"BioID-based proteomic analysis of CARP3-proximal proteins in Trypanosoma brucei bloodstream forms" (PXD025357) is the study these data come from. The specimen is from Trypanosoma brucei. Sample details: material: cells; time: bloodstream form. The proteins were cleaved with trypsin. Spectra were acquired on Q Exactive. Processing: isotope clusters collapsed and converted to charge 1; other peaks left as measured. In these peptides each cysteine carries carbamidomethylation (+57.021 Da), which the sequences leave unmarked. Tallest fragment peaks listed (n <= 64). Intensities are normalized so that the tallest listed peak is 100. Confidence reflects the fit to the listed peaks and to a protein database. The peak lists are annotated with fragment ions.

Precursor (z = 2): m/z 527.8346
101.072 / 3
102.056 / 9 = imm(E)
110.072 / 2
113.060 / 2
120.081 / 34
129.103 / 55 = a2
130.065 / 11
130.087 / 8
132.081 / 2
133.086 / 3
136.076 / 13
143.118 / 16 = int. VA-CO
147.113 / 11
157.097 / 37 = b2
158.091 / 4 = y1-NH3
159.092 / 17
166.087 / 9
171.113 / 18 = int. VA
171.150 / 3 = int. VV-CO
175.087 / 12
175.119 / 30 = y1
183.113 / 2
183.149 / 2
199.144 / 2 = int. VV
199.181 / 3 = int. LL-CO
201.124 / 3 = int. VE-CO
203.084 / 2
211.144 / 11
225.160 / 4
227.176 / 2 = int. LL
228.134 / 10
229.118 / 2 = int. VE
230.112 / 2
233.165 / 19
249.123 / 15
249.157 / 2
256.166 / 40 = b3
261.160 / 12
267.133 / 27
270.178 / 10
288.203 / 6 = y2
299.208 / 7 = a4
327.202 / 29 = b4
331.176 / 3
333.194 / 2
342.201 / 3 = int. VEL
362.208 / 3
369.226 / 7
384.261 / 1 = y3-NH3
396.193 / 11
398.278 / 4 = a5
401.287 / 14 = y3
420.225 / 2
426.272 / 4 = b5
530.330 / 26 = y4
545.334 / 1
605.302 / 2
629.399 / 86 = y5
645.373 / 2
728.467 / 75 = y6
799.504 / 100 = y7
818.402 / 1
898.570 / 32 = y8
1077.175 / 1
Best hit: GVVAVVELLR (very strong)
Modifications: none; Precursor mass error: +0.0 ppm; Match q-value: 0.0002; Taxon: Trypanosoma brucei; Observed mass: 1053.655 Da; Residues the ladder does not order: G1-V2